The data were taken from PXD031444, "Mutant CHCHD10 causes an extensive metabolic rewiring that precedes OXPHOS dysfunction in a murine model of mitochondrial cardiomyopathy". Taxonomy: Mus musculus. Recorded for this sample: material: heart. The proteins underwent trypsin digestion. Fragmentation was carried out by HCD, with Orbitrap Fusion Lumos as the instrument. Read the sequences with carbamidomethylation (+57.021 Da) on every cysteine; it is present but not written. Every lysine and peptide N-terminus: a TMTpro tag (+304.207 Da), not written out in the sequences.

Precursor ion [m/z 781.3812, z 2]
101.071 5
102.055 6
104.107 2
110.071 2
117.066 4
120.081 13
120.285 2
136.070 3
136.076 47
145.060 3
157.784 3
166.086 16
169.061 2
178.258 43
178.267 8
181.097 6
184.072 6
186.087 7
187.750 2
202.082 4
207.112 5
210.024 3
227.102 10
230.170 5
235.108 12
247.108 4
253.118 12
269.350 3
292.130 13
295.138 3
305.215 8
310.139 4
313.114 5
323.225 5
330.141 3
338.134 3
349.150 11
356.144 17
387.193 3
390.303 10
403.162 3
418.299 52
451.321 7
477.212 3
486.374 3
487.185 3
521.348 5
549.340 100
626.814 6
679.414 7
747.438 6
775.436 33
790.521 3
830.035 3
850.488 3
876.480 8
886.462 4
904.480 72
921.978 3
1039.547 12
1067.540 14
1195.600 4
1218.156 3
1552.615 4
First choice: LMPEEYQGGSF
Confidence: almost certain
Other possibilities: none
Intensity explained: 78%
Species: Mus musculus
Precursor neutral mass: 1560.748 Da
Explained peaks: 549.340 b2, 904.480 b5, 418.299 b1, 136.076 Y immonium, 775.436 b4, 356.144 PEE internal, 166.086 y1, 1067.540 b6, 120.081 F immonium, 292.130 y3-H2O, 235.108 y2-H2O, 253.118 y2, 1039.547 a6, 349.150 y4-H2O, 227.102 PE internal, 390.303 a1, 876.480 a5, 305.215 tag ion, 186.087 QG internal, 747.438 a4, 102.055 E immonium, 184.072 GGS-H2O internal, 101.071 Q immonium, 521.348 a2, 886.462 b5-H2O, 1195.600 b7, 202.082 GGS internal, 310.139 y3, 117.066 GS-CO internal, 338.134 PEE-H2O internal, 330.141 QGGS internal, 145.060 GS internal, 487.185 MPEE internal, 477.212 y5-H2O